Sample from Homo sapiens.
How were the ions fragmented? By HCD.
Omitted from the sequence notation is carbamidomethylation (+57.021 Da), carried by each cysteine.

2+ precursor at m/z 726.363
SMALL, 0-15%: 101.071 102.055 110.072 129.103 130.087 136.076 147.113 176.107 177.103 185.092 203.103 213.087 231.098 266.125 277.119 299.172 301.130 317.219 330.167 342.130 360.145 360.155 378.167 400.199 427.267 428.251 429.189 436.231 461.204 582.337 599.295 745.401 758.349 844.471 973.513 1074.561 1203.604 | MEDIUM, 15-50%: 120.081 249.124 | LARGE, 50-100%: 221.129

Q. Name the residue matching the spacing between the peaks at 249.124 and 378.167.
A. The match is glutamate (E): gap 129.043, residue mass 129.043.

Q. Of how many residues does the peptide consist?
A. It has 12 residues.

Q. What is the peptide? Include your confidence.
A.
1. TFETEVYHQGLK [99%]

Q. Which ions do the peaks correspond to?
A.
- Imm-Q, 101.071
- Imm-E, 102.055
- Imm-H, 110.072
- Imm-F, 120.081
- y1-H2O, 129.103
- y1-NH3, 130.087
- Imm-Y, 136.076
- y1, 147.113
- ET-CO internal, 203.103
- ET-H2O internal, 213.087
- a2, 221.129
- ET internal, 231.098
- b2, 249.124
- HQ internal, 266.125
- FE internal, 277.119
- QGL internal, 299.172
- YH internal, 301.130
- y3, 317.219
- TEV internal, 330.167
- b3-H2O, 360.155
- b3, 378.167
- VYH internal, 400.199
- y4-H2O, 427.267
- y4-NH3, 428.251
- YHQ internal, 429.189
- HQGL internal, 436.231
- b4-H2O, 461.204
- y5, 582.337
- y6, 745.401
- y7, 844.471
- y8, 973.513
- y9, 1074.561
- y10, 1203.604

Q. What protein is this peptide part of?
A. Signal transducer and activator of transcription 3 (STAT3, P40763), residues 440 to 451.

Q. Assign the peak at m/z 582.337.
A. m/z 582.337 is identified as y5, representing the last 5 residues (HQGLK), charge 1+.